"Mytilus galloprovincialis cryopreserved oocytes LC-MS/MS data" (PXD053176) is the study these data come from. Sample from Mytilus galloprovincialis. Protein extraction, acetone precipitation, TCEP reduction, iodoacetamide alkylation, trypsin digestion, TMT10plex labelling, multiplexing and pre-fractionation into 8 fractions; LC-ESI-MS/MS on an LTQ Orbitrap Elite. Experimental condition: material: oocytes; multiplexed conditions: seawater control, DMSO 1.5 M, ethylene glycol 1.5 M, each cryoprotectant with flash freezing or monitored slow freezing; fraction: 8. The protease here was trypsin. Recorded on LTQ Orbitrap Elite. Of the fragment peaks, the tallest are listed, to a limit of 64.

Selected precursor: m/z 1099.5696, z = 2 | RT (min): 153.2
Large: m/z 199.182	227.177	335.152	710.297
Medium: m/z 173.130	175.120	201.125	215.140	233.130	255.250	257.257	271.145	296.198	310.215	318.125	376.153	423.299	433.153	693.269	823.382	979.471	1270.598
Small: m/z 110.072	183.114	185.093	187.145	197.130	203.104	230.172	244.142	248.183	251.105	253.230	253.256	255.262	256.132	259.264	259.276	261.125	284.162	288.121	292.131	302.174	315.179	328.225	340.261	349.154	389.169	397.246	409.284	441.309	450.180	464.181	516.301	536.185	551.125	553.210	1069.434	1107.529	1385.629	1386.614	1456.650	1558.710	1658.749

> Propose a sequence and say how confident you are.
* LLLTVTTADYQGVIPYDC[+57.0215]R 0.99

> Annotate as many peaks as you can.
* 175.120 = y1
* 335.152 = y2
* 450.180 = y3
* 710.297 = y5
* 823.382 = y6
* 979.471 = y8
* 1107.529 = y9
* 1270.598 = y10
* 1385.629 = y11
* 1456.650 = y12
* 1658.749 = y14
* 227.177 = b2
* 340.261 = b3
* 441.309 = b4
* 318.125 = y2-NH3
* 433.153 = y3-NH3
* 693.269 = y5-NH3
* 423.299 = b4-H2O
* 199.182 = a2
* 173.130 = internal TV-CO
* 183.114 = internal TV-H2O
* 185.093 = internal TT-H2O
* 187.145 = internal LT-CO
* 197.130 = internal LT-H2O
* 201.125 = internal TV
* 203.104 = internal TT
* 215.140 = internal LT
* 233.130 = internal PY-CO
* 261.125 = internal PY
* 284.162 = internal TVT-H2O
* 288.121 = internal TAD
* 292.131 = internal YQ
* 302.174 = internal TVT
* 310.215 = internal VIP
* 328.225 = internal LLT
* 349.154 = internal YQG
* 376.153 = internal PYD
* 389.169 = internal TTAD
* 464.181 = internal DYQG
* 536.185 = internal PYDC[+57.0215]